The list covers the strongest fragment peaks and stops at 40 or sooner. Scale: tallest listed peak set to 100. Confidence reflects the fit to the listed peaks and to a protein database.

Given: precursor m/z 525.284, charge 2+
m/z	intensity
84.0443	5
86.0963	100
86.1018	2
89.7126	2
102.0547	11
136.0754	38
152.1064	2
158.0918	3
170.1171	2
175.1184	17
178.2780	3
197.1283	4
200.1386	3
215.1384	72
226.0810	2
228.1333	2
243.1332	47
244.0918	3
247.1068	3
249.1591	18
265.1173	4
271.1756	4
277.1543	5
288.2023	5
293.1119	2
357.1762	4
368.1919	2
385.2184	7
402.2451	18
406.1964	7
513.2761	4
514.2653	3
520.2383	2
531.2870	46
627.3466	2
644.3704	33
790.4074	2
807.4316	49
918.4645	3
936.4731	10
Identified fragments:
175.1184 y1
288.2023 y2
402.2451 y3
531.2870 y4
644.3704 y5
807.4316 y6
936.4731 y7
243.1332 b2
406.1964 b3
158.0918 y1-NH3
271.1756 y2-NH3
385.2184 y3-NH3
513.2761 y4-H2O
514.2653 y4-NH3
627.3466 y5-NH3
790.4074 y6-NH3
918.4645 y7-H2O
215.1384 a2
200.1386 int. NL-CO
226.0810 int. EN-H2O
228.1333 int. NL
244.0918 int. EN
249.1591 int. YI-CO
265.1173 int. EY-CO
277.1543 int. YI
293.1119 int. EY
357.1762 int. IEN
520.2383 int. YIEN
84.0443 imm. E-H2O
86.0963 imm. L/I
102.0547 imm. E
136.0754 imm. Y
Leading candidate: LEYIENLR (confidence 0.99)
Calculated mass: 1048.5553 Da; Bond coverage: 7 of 7; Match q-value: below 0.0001; Species: Homo sapiens; Observed mass: 1048.553 Da; Termini: one end was not made by the enzyme; Residues the ladder does not order: none

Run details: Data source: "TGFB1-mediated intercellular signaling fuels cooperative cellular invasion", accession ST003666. Sample origin: Homo sapiens. The study asks how leader and follower cell subpopulations, isolated from a collectively invading cancer cell population by image-guided selection (SaGA), communicate during cooperative invasion. Conditioned media from the two subpopulations were compared by label-free proteomics to define differences in their secreted proteins. Conditioned media from leader and follower cultures; label-free LC-MS/MS proteomics on Orbitrap Fusion Lumos, searched against human UniProtKB/Swiss-Prot. Proteolysis was carried out with trypsin. Instrument: Thermo Orbitrap Fusion Lumos Tribrid (fragmentation by HCD).